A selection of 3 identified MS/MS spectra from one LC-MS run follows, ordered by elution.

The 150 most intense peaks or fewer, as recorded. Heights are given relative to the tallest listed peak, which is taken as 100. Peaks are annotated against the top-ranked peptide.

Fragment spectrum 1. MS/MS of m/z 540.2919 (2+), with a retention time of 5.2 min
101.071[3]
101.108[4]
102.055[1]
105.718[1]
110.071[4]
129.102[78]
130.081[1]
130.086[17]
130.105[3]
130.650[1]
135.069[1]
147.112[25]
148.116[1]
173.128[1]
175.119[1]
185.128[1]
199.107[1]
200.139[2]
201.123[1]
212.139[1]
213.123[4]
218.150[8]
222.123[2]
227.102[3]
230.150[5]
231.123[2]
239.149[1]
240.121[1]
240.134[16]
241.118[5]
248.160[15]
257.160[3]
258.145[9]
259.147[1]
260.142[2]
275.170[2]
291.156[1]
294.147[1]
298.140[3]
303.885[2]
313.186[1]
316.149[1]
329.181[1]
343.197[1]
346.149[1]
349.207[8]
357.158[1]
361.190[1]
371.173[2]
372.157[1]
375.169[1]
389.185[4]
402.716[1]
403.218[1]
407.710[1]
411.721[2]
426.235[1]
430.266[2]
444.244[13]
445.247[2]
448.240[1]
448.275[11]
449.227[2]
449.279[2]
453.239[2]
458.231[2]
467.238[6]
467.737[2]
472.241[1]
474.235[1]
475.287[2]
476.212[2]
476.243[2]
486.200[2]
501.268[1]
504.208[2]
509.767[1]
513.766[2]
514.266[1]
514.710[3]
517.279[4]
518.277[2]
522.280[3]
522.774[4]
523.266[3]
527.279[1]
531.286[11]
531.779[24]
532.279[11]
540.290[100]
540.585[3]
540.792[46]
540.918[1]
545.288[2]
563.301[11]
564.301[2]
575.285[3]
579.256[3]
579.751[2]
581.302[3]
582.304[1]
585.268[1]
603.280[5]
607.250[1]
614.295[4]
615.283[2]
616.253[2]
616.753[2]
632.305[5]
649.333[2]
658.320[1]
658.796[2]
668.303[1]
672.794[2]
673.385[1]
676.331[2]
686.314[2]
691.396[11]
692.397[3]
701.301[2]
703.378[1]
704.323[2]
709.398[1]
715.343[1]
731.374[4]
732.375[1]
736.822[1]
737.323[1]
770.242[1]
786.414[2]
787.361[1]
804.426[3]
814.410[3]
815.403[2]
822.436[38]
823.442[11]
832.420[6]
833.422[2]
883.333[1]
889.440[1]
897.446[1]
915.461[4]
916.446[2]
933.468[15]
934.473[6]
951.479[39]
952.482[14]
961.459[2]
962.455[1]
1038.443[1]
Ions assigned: a1 101.108, imm. E 102.055, y1-H2O 129.102, y1-NH3 130.086, y1-H2O 13C 130.105, y1 147.112, y1 13C 148.116, internal VT-CO 173.128, internal VT 201.123, a2 230.150, b2-H2O 240.134, b2-NH3 241.118, y2 248.160, b2 258.145, b2 13C 259.147, internal MK 260.142, internal DVT-H2O 298.140, internal DVT 316.149, internal KDV 343.197, y3 349.207, a3 361.190, b3-H2O 371.173, b3-NH3 372.157, internal MKD 375.169, b3 389.185, y7-H2O++ 402.716, y7-H2O++ 13C 403.218, b7-H2O++ 407.710, y7++ 411.721, y4-H2O 430.266, internal KDVT 444.244, internal KDVT 13C 445.247, y4 448.275, y4 13C 449.279, b8-H2O++ 458.231, b8++ 467.238, b8++ 13C 467.737, internal MKDV 474.235, y8++ 476.243, internal EMKD 504.208, b4 517.279, p-H2O++ 531.286, p-NH3++ 531.779, p-NH3++ 13C 532.279, p++ 540.290, p++ 13C 540.792, y5-H2O 545.288, y5 563.301, y5 13C 564.301, b5-H2O 614.295, b5-NH3 615.283, b5 632.305, y6-H2O 673.385, y6 691.396, y6 13C 692.397, a6 703.378, b6 731.374, b6 13C 732.375, y7-H2O 804.426, b7-H2O 814.410, y7 822.436, y7 13C 823.442, b7 832.420, b7 13C 833.422, b8-H2O 915.461, b8-NH3 916.446, b8 933.468, b8 13C 934.473, y8 951.479, y8 13C 952.482
Possible sequences:
1. KEMKDVTTK - 0.99
PTMs: none
Formula: C45H82N12O16S
Protein match: Titin (TTN, Q8WZ42)
Protein's organism: Homo sapiens

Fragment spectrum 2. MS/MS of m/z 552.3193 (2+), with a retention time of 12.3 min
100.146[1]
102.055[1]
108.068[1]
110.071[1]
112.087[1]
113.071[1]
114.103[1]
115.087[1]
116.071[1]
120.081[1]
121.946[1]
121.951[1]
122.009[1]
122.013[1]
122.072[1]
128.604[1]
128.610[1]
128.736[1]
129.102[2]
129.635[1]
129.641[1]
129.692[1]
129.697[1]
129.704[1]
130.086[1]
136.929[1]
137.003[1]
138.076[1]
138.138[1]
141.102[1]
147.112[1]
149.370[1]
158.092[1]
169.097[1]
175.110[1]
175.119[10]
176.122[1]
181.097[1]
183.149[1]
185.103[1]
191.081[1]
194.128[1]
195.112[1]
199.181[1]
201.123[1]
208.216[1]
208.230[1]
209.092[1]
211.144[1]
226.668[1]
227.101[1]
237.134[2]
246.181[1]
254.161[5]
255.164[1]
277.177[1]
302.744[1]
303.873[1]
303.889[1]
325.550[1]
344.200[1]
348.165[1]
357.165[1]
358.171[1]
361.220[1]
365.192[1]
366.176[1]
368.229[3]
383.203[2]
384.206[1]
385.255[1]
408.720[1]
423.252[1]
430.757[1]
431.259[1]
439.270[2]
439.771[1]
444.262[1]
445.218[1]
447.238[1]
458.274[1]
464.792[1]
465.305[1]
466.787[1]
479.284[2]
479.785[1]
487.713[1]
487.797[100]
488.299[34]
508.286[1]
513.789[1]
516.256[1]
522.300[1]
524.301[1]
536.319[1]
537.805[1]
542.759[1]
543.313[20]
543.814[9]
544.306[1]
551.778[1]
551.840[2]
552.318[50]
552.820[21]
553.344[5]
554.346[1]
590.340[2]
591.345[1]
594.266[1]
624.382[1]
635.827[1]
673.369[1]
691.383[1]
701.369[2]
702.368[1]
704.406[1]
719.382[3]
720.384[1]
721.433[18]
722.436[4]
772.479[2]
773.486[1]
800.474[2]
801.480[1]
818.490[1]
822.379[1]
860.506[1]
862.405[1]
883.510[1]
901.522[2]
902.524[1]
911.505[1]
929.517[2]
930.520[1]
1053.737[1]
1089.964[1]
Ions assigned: a1 102.055, imm. R-NH3 112.087, internal PA-CO 141.102, y1-NH3 158.092, internal PA 169.097, y1 175.119, y1 13C 176.122, internal PI-CO 183.149, b2-H2O 209.092, internal PI 211.144, b2 227.101, internal PR 254.161, internal PR 13C 255.164, y5++ 277.177, y7++ 361.220, b3-H2O 365.192, b3-NH3 366.176, y3-NH3 368.229, b3 383.203, b3 13C 384.206, y3 385.255, b8++ 408.720, y8-NH3++ 430.757, y8-NH3++ 13C 431.259, y8++ 439.270, y8++ 13C 439.771, y9-NH3++ 479.284, y9-NH3++ 13C 479.785, y9++ 487.797, y9++ 13C 488.299, y5-NH3 536.319, p-H2O++ 543.313, p-H2O++ 13C 543.814, p++ 552.318, p++ 13C 552.820, internal PRPAPA 590.340, internal PRPAPA 13C 591.345, y6 624.382, a7 691.383, b7-H2O 701.369, b7-H2O 13C 702.368, y7-NH3 704.406, b7 719.382, b7 13C 720.384, y7 721.433, y7 13C 722.436, y8-NH3 860.506, a9 901.522, a9 13C 902.524, b9-H2O 911.505, b9 929.517, b9 13C 930.520
Possible sequences:
1. EPRPAPAPIR - 0.99
PTMs: none
Formula: C49H82N16O13
Protein match: Troponin I, cardiac muscle (TNNI3, P19429)
Protein's organism: Homo sapiens

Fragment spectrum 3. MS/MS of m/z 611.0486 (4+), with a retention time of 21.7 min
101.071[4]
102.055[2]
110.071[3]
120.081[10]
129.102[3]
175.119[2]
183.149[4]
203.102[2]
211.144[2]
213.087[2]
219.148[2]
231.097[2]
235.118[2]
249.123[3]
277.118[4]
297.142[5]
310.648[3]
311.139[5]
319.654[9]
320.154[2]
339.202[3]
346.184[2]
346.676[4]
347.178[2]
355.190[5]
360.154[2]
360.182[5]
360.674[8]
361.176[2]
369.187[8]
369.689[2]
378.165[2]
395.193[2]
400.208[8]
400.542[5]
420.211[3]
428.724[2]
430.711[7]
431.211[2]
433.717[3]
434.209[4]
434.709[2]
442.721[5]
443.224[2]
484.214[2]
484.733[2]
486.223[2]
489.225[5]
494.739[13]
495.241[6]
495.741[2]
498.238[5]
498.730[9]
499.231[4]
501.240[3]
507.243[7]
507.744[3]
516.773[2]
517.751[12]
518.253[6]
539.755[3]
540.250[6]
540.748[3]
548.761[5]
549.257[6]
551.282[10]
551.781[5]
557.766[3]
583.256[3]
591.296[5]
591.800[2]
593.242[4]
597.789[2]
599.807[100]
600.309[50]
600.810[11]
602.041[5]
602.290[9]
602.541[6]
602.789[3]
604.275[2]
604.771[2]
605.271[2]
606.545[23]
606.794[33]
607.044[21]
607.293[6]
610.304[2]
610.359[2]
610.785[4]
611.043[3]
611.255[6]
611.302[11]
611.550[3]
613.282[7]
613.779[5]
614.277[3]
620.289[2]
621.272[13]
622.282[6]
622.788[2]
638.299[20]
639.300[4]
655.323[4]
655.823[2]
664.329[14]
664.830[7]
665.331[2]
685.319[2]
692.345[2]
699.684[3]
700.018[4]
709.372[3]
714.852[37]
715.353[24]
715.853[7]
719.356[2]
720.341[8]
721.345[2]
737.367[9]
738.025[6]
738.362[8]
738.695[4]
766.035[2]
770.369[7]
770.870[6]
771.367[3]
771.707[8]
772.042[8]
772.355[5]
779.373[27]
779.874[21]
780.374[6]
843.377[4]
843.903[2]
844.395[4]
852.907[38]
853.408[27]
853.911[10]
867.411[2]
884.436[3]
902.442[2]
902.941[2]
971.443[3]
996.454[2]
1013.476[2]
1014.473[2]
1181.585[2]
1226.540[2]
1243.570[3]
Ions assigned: a1 101.071, imm. E 102.055, imm. H 110.071, imm. F 120.081, y1 175.119, internal PL-CO 183.149, internal ET-CO 203.102, internal PL 211.144, b2-NH3 213.087, internal ET 231.097, internal FE-CO 249.123, internal FE 277.118, b5-H2O++ 310.648, b5-NH3++ 311.139, b5++ 319.654, b5++ 13C 320.154, internal PLQ 339.202, internal FET-H2O 360.154, b6-H2O++ 360.182, b6-NH3++ 360.674, b6-NH3++ 13C 361.176, b6++ 369.187, b6++ 13C 369.689, internal FET 378.165, y7++ 395.193, y11+++ 400.208, y11+++ 13C 400.542, y8++ 430.711, y8++ 13C 431.211, b7-H2O++ 433.717, b7-NH3++ 434.209, b7-NH3++ 13C 434.709, b7++ 442.721, b7++ 13C 443.224, b4-NH3 484.214, y9-NH3++ 486.223, y4 489.225, y9++ 494.739, y9++ 13C 495.241, y9++ 13C2 495.741, b8-H2O++ 498.238, b8-NH3++ 498.730, b8-NH3++ 13C 499.231, b4 501.240, b8++ 507.243, b8++ 13C 507.744, b9-H2O++ 548.761, b9-NH3++ 549.257, y10++ 551.282, y10++ 13C 551.781, b9++ 557.766, y11-NH3++ 591.296, y11-NH3++ 13C 591.800, y11++ 599.807, y11++ 13C 600.309, y11++ 13C2 600.810, p-H2O++++ 606.545, p-NH3++++ 606.794, p-NH3++++ 13C 607.044, p-NH3++++ 13C2 607.293, a5 610.304, b10-H2O++ 613.282, b10-H2O++ 13C 613.779, b10-H2O++ 13C2 614.277, b5-H2O 620.289, b5-NH3 621.272, b5 638.299, b5 13C 639.300, y12-H2O++ 655.323, y12-H2O++ 13C 655.823, y12++ 664.329, y12++ 13C 664.830, y12++ 13C2 665.331, y6-NH3 685.319, y18+++ 699.684, y18+++ 13C 700.018, a6 709.372, y13++ 714.852, y13++ 13C 715.353, y13++ 13C2 715.853, b6-H2O 719.356, b6-NH3 720.341, b6-NH3 13C 721.345, b6 737.367, y19+++ 738.025, y19+++ 13C 738.362, y19+++ 13C2 738.695, y14-H2O++ 770.369, y14-H2O++ 13C 770.870, y14-H2O++ 13C2 771.367, y20+++ 771.707, y20+++ 13C 772.042, y7-NH3 772.355, y14++ 779.373, y14++ 13C 779.874, y14++ 13C2 780.374, y15-H2O++ 843.903, y15-NH3++ 844.395, y15++ 852.907, y15++ 13C 853.408, y15++ 13C2 853.911, b7-NH3 867.411, b7 884.436, y16++ 902.442, y16++ 13C 902.941, y9-NH3 971.443, b8-NH3 996.454, b8 1013.476, b8 13C 1014.473, y11-NH3 1181.585, b10-NH3 1226.540, b10 1243.570
Possible sequences:
1. QTDRHVFETEPLQASGRPC(+57.02)GR - 0.99
PTMs: carbamidomethylation on C19
Formula: C101H161N35O34S
Protein match: Xin actin-binding repeat-containing protein 1 (XIRP1, Q702N8)
Protein's organism: Homo sapiens

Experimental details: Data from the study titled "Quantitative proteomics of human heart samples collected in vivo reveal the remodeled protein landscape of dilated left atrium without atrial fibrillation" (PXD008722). Origin (species): Homo sapiens. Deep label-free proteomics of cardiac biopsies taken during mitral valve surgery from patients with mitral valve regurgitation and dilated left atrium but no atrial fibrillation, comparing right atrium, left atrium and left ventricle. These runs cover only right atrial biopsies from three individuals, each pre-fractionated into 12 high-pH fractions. Conditions of this sample: material: right atrium biopsy; clinical group: mitral valve regurgitation; fraction: 8. Protease used: trypsin. For these measurements the instrument was Q Exactive and fragmentation was done by HCD.